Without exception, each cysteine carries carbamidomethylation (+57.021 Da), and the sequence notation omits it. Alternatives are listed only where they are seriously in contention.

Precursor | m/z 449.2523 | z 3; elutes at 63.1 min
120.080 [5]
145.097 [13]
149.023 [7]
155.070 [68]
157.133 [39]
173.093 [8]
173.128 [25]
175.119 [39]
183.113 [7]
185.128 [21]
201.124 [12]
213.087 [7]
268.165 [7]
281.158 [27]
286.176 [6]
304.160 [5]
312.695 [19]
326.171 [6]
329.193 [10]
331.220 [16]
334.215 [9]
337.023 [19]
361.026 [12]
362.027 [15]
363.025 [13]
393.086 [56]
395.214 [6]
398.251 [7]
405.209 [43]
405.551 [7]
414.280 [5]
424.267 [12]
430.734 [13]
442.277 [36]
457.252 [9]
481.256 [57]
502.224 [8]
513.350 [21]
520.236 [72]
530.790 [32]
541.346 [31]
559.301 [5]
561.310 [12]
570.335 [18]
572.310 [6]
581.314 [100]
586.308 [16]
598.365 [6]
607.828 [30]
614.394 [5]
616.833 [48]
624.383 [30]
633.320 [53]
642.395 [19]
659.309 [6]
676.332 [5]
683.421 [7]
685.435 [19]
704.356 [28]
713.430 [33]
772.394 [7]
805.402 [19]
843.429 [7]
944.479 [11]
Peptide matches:
- RLATVTALDTER, probability 0.90
Elemental formula: C56H100N18O20
Matched intensity: 39%
Observed mass: 1344.735 Da
Peak identities:
| m/z | ion |
|---|---|
| 175.119 | y_1 |
| 304.160 | y_2 |
| 405.209 | y_3 |
| 520.236 | y_4 |
| 633.320 | y_5 |
| 704.356 | y_6 |
| 805.402 | y_7 |
| 442.277 | b_4 |
| 541.346 | b_5 |
| 642.395 | b_6 |
| 713.430 | b_7 |
| 502.224 | y_4-H2O |
| 424.267 | b_4-H2O |
| 624.383 | b_6-H2O |
| 312.695 | b_6-H2O++ |
| 414.280 | a_4 |
| 513.350 | a_5 |
| 614.394 | a_6 |
| 685.435 | a_7 |
| 268.165 | internal LAT-H2O |
| 286.176 | internal LAT |

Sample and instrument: The sample was taken from Homo sapiens. Fragmentation mode: HCD.